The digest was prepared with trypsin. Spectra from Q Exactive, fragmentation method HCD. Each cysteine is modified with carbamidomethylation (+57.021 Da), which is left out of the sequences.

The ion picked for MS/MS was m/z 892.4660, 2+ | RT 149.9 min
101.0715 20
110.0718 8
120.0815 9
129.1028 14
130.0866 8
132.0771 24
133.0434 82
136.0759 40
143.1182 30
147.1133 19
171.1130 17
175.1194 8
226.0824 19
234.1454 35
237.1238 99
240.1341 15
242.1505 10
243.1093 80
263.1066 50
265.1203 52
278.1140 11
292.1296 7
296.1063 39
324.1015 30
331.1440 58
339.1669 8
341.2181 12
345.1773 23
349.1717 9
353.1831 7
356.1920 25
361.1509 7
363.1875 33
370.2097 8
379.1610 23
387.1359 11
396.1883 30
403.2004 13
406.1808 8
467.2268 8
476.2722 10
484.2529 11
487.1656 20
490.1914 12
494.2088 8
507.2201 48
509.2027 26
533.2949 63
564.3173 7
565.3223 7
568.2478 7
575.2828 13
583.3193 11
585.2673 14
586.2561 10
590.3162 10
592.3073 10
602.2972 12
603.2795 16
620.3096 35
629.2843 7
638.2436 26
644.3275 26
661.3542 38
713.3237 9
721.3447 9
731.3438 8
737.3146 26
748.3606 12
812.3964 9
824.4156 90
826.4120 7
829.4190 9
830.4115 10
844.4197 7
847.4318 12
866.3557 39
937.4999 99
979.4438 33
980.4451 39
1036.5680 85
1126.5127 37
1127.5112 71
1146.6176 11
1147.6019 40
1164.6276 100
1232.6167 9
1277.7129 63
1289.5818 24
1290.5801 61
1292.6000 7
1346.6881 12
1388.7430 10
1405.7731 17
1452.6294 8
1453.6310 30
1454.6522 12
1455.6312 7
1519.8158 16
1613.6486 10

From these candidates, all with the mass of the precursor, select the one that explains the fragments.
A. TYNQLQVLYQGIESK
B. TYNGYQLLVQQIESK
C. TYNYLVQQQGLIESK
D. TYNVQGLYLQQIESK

Option: A; peptide: TYNQLQVLYQGIESK. Series b and y, matched ions: 19 for A, 8 for B, 9 for C and 8 for D.

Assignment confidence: almost certain
Peak annotations: 1164.6276 = y10, 937.4999 = y8, 237.1238 = a2, 824.4156 = y7, 1036.5680 = y9, 243.1093 = int. NQ, 1277.7129 = y11, 533.2949 = y5, 265.1203 = b2, 507.2201 = b4, 136.0759 = imm. Y, 1147.6019 = y10-NH3, 661.3542 = y6, 234.1454 = y2, 620.3096 = b5, 363.1875 = y3, 644.3275 = y6-NH3, 356.1920 = int. NQL, 345.1773 = y3-H2O, 379.1610 = b3, 101.0715 = imm. Q, 147.1133 = y1, 1405.7731 = y12, 603.2795 = b5-NH3, 1519.8158 = y13, 129.1028 = y1-H2O, 490.1914 = b4-NH3, 847.4318 = b7, 341.2181 = int. LQV, 748.3606 = b6, 602.2972 = b5-H2O, 484.2529 = int. NQLQ, 1146.6176 = y10-H2O, 278.1140 = int. YN, 242.1505 = int. QL, 1388.7430 = y12-NH3, 476.2722 = y4, 830.4115 = b7-NH3, 592.3073 = a5, 829.4190 = b7-H2O, 370.2097 = int. QLQ, 731.3438 = b6-NH3, 130.0866 = y1-NH3, 292.1296 = int. YQ, 361.1509 = b3-H2O
Likely interfering peptide: GICYYFIEVECSDK, 2+, precursor 891.89. Ions: 171.1130 = b2, 331.1440 = b3, 349.1717 = y3, 494.2088 = b4, 509.2027 = y4, 638.2436 = y5, 737.3146 = y6, 866.3557 = y7, 979.4438 = y8, 1126.5127 = y9, 1289.5818 = y10, 1452.6294 = y11